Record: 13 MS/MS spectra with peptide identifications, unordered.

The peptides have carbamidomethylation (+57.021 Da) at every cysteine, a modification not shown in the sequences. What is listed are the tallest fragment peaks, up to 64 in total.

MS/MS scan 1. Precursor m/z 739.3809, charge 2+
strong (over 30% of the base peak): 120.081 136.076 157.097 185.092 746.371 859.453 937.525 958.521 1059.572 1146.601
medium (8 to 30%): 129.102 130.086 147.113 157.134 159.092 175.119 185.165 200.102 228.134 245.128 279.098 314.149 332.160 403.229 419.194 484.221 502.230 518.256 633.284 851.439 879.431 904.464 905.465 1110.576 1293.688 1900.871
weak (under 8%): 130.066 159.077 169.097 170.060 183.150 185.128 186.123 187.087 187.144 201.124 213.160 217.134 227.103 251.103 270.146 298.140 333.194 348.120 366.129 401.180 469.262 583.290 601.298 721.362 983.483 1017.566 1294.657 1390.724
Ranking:
* SPFSTVILDDVER	secure, 99%
Mods: none
Calculated monoisotopic mass: 1476.7460 Da
Error: +0.8 ppm
Intensity explained: 62%
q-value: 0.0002
Ion assignments:
  859.453 y7
  1146.601 y10
  120.081 immonium F
  958.521 y8
  746.371 y6
  1059.572 y9
  157.097 a2
  185.092 b2
  633.284 y5
  403.229 y3
  332.160 b3
  518.256 y4
  175.119 y1
  314.149 b3-18
  502.230 b5-18
  185.165 internal VI-28
  419.194 b4
  245.128 internal PF
  217.134 internal PF-28
  601.298 b6-18
  401.180 b4-18
  201.124 internal TV
  1390.724 y12
  213.160 internal VI

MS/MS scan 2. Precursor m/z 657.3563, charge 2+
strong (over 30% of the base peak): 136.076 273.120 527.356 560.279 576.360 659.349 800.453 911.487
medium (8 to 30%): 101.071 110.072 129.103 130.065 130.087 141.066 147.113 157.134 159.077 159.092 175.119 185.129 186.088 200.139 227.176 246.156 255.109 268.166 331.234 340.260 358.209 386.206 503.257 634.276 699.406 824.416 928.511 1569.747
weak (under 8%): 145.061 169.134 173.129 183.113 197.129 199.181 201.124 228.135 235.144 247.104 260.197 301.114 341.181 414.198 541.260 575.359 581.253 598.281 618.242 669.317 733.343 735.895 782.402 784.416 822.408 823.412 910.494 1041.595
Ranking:
* GTNIQTGDPVAIK	secure, 99%
Mods: none
Calculated monoisotopic mass: 1312.6987 Da
Error: -0.5 ppm
Intensity explained: 40%
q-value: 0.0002
Ion assignments:
  527.356 y5
  273.120 b3
  800.453 y8
  911.487 y9-17
  255.109 b3-18
  699.406 y7
  928.511 y9
  147.113 y1
  331.234 y3
  129.103 y1-18
  358.209 a4
  141.066 b2-18
  130.087 y1-17
  386.206 b4
  268.166 internal PVA
  159.077 b2
  101.071 immonium Q
  910.494 y9-18
  1041.595 y10
  260.197 y2
  598.281 b6-17

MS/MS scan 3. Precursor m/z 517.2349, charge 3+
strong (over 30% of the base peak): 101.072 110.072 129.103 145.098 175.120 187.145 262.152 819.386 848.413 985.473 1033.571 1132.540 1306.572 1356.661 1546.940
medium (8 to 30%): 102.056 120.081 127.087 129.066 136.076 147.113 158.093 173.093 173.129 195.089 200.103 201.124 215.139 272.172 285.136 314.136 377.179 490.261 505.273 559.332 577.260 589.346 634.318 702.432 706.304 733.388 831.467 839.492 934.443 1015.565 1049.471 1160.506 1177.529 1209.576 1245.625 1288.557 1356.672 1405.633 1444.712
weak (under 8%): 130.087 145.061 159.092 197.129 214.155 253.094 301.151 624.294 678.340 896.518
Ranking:
* SGVEQDMEDERVR	secure, 99%
Mods: none
Calculated monoisotopic mass: 1548.6838 Da
Error: -0.6 ppm
Intensity explained: 19%
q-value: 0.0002
Ion assignments:
  1306.572 y10
  101.072 immonium Q
  175.120 y1
  934.443 y7
  1288.557 y10-18
  1177.529 y9
  559.332 y4
  1049.471 y8
  1160.506 y9-17
  102.056 immonium E
  158.093 y1-17
  1405.633 y11
  145.061 b2

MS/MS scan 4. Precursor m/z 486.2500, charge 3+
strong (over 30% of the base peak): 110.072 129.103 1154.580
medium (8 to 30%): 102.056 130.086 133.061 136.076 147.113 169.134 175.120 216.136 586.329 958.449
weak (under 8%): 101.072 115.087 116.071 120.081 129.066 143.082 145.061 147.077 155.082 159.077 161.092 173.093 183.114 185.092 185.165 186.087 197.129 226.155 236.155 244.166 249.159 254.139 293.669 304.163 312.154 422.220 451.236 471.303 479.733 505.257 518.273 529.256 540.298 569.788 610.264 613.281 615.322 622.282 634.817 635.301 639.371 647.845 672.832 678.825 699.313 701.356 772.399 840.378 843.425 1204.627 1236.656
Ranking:
* SSKPVDAADDRAPK	secure, 99%
Mods: none
Calculated monoisotopic mass: 1455.7318 Da
Error: -2.5 ppm
Intensity explained: 47%
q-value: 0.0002
Ion assignments:
  129.103 y1-18
  1154.580 y11
  958.449 y9
  147.113 y1
  586.329 y5
  130.086 y1-17
  422.220 y8^2+
  293.669 y5^2+
  701.356 y6
  143.082 b3-18^2+
  479.733 y9^2+
  312.154 internal PVD
  244.166 y2
  147.077 a2
  236.155 y4^2+
  843.425 y8
  772.399 y7
  471.303 y4
  226.155 y2-18

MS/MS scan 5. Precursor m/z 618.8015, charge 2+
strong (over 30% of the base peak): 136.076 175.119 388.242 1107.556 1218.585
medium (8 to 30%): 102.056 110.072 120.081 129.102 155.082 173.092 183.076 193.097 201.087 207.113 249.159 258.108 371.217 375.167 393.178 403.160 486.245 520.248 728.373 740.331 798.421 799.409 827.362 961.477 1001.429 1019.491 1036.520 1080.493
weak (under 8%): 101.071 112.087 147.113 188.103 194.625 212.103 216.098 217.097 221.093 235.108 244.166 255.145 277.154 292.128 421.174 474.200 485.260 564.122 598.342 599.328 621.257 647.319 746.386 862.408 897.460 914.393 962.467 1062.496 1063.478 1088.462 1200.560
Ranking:
* EAGYAEIDGRR	secure, 99%
Mods: none
Calculated monoisotopic mass: 1235.5895 Da
Error: -0.8 ppm
Intensity explained: 59%
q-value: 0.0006
Ion assignments:
  136.076 immonium Y
  175.119 y1
  1107.556 y10
  388.242 y3
  1036.520 y9
  799.409 y7-17
  173.092 a2
  183.076 b2-18
  403.160 b4-18
  1019.491 y9-17
  728.373 y6-17
  201.087 b2
  207.113 internal YA-28
  258.108 b3
  486.245 y4-17
  393.178 a4
  193.097 internal GY-28
  961.477 y8-18
  102.056 a1
  371.217 y3-17
  798.421 y7-18
  474.200 b5-18
  421.174 b4
  112.087 immonium R-17
  599.328 y5-17
  962.467 y8-17
  598.342 y5-18
  292.128 internal AGY
  235.108 internal YA
  221.093 internal GY
  1062.496 b10
  621.257 b6
  485.260 y4-18

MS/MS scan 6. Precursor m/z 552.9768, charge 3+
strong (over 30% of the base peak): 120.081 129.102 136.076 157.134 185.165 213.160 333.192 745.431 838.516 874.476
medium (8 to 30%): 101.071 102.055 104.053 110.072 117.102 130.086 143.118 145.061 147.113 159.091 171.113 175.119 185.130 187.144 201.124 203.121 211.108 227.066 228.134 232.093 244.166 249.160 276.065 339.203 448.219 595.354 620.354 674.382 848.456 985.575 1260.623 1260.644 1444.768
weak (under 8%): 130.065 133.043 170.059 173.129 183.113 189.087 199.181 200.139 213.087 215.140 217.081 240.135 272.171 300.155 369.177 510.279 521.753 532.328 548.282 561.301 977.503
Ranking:
* LVAIDCFPLQQKPK	probable, 90%
Mods: only the fixed ones
Calculated monoisotopic mass: 1655.9069 Da
Error: +1.0 ppm
Intensity explained: 39%
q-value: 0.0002
Ion assignments:
  185.165 a2
  838.516 y7
  120.081 immonium F
  129.102 y1-18
  213.160 b2
  244.166 y2
  147.113 y1
  985.575 y8
  595.354 internal PLQQK
  101.071 immonium Q
  130.086 y1-17
  339.203 internal PLQ
  1444.768 y12
  1260.644 y10
  133.043 immonium C(cam)
  300.155 internal AID

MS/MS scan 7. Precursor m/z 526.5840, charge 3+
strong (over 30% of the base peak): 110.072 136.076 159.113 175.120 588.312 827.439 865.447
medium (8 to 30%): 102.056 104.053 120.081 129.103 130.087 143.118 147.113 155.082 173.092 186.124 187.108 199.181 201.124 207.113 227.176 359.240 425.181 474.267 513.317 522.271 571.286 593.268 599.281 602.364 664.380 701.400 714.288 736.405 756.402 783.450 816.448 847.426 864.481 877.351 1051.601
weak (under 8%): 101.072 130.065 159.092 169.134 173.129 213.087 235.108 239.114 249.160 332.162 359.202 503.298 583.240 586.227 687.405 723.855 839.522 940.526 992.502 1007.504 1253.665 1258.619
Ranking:
* MSTHEQYINDAIR	secure, 99%
Mods: none
Calculated monoisotopic mass: 1576.7304 Da
Error: -0.1 ppm
Intensity explained: 43%
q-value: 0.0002
Ion assignments:
  136.076 immonium Y
  588.312 y5
  175.120 y1
  110.072 immonium H
  359.240 y3
  877.351 b7
  701.400 y6
  104.053 immonium M
  714.288 b6
  571.286 y5-17
  474.267 y4
  102.056 immonium E
  847.426 y7-17
  1258.619 y10
  101.072 immonium Q
  723.855 y12^2+
  586.227 b5
  239.114 internal TH

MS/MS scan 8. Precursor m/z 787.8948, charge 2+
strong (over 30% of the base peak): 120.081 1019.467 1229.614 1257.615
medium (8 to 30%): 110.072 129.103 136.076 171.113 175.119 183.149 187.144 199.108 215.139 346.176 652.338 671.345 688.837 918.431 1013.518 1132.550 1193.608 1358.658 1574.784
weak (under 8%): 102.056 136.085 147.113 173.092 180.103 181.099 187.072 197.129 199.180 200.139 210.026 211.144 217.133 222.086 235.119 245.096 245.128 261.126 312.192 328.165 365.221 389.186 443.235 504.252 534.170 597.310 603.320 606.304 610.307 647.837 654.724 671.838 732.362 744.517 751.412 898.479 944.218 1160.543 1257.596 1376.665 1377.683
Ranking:
* TPFPLTGEEVSNAGR	secure, 99%
Mods: none
Calculated monoisotopic mass: 1573.7736 Da
Error: +0.9 ppm
Intensity explained: 64%
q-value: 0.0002
Ion assignments:
  1229.614 y12
  120.081 immonium F
  1019.467 y10
  1574.784 precursor
  199.108 b2
  918.431 y9
  171.113 a2
  215.139 internal LT
  187.144 internal LT-28
  1358.658 y13-18
  346.176 b3
  183.149 internal PL-28
  175.119 y1
  688.837 y13^2+
  1132.550 y11
  732.362 y7
  603.320 y6
  606.304 y12-18^2+
  1376.665 y13
  504.252 y5
  245.128 internal PF
  328.165 b3-18
  312.192 internal PLT
  197.129 internal LT-18
  181.099 b2-18
  211.144 internal PL
  217.133 internal PF-28
  102.056 immonium E
  187.072 internal GE
  443.235 b4

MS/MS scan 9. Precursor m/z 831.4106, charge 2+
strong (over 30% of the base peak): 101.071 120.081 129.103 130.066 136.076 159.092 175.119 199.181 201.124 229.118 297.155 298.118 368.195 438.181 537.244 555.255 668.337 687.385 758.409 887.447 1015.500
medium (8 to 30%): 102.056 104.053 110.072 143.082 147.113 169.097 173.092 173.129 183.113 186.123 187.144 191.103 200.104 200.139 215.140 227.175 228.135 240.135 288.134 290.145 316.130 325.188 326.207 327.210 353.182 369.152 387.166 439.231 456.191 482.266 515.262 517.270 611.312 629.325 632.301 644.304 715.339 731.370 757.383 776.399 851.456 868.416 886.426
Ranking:
* EWASVLAEFPAQAAAT	probable, 90%
Mods: none
Calculated monoisotopic mass: 1660.8097 Da
Error: -1.8 ppm
Intensity explained: 42%
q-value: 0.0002
Ion assignments:
  297.155 internal PAQ
  120.081 immonium F
  555.255 b5-18
  159.092 immonium W
  101.071 immonium Q
  298.118 b2-18
  368.195 internal PAQA
  668.337 b6-18
  102.056 a1
  629.325 y7
  456.191 b4-18
  886.426 b8
  316.130 b2
  439.231 internal PAQAA
  288.134 a2
  757.383 b7
  868.416 b8-18
  611.312 y7-18
  776.399 y8
  173.092 y2-18
  387.166 b3
  191.103 y2
  369.152 b3-18

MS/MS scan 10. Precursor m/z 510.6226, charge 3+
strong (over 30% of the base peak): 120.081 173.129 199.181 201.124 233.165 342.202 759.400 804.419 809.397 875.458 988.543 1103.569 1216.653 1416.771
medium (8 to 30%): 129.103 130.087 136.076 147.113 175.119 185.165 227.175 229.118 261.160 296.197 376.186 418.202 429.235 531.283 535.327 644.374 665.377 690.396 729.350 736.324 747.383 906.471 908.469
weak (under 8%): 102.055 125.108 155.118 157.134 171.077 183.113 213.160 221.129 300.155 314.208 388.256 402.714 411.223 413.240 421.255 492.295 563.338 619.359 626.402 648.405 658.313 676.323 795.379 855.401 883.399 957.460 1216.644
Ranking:
* LSLIDLAGSERLDK	secure, 99%
Mods: none
Calculated monoisotopic mass: 1528.8461 Da
Error: -0.1 ppm
Intensity explained: 56%
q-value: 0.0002
Ion assignments:
  1103.569 y10
  875.458 y8
  804.419 y7
  201.124 b2
  988.543 y9
  173.129 a2
  1216.653 y11
  199.181 internal LI-28
  1416.771 y13
  342.202 internal LID
  229.118 internal ID
  147.113 y1
  296.197 b3-18
  129.103 y1-18
  665.377 y12^2+
  429.235 internal SLID
  227.175 internal LI
  130.087 y1-17
  183.113 b2-18
  300.155 internal DLA
  314.208 b3
  102.055 immonium E
  413.240 internal IDLA
  402.714 y7^2+

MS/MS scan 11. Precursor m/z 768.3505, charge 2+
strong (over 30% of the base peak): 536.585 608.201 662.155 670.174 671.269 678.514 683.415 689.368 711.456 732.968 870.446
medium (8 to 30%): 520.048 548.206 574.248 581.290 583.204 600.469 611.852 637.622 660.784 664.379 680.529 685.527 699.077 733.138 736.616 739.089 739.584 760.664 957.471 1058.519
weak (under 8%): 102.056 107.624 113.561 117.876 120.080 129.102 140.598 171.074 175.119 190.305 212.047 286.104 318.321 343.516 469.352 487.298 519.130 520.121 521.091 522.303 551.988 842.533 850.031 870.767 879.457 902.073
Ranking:
* ESSSSTSPGGGDAAAVR	probable, 90%
Mods: none
Calculated monoisotopic mass: 1534.6859 Da
Error: +0.3 ppm
Intensity explained: 15%
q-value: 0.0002
Ion assignments:
  870.446 y10
  957.471 y11
  1058.519 y12
  286.104 b3-18
  175.119 y1
  487.298 y5
  102.056 a1

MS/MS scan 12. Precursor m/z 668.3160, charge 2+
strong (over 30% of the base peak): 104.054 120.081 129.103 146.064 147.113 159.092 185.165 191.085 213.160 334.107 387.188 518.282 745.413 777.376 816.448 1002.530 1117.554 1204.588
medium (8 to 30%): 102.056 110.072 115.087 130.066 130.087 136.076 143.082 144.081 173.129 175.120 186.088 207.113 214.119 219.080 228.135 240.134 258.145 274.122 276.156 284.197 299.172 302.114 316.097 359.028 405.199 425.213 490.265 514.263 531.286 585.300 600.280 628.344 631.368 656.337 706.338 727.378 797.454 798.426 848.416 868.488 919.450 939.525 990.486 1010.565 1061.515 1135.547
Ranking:
* MSDWANLIEEK	secure, 99%
Mods: none
Calculated monoisotopic mass: 1334.6177 Da
Error: -0.2 ppm
Intensity explained: 56%
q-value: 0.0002
Ion assignments:
  104.054 immonium M
  816.448 y7
  159.092 immonium W
  745.413 y6
  1117.554 y9
  191.085 a2
  1204.588 y10
  129.103 y1-18
  387.188 y3-18
  1002.530 y8
  334.107 b3
  518.282 y4
  147.113 y1
  405.199 y3
  219.080 b2
  316.097 b3-18
  258.145 y2-18
  299.172 internal ANL
  276.156 y2
  274.122 internal DW-28
  631.368 y5
  130.087 y1-17
  228.135 internal NL
  102.056 immonium E
  302.114 internal DW
  186.088 internal AN

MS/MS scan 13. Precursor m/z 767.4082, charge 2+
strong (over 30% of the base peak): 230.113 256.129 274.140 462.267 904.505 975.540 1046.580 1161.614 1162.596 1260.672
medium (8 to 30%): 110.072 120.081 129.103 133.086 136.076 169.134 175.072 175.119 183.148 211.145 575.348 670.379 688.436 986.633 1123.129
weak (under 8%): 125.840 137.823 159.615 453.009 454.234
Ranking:
* SSVVDAASELISSLR	secure, 99%
Mods: none
Calculated monoisotopic mass: 1532.8046 Da
Error: -1.8 ppm
Intensity explained: 77%
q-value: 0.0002
Ion assignments:
  256.129 b3-18
  904.505 y8
  1161.614 y11
  230.113 internal AAS
  975.540 y9
  1260.672 y12
  1046.580 y10
  274.140 b3
  462.267 y4
  175.119 y1
  575.348 y5
  175.072 b2
  688.436 y6

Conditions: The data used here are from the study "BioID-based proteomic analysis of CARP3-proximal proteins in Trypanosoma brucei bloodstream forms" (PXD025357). Sample organism: Trypanosoma brucei. The proteins had been digested by trypsin. Spectra were acquired on Q Exactive. Fragment m/z values are singly charged equivalents where a charge could be assigned, and as recorded otherwise.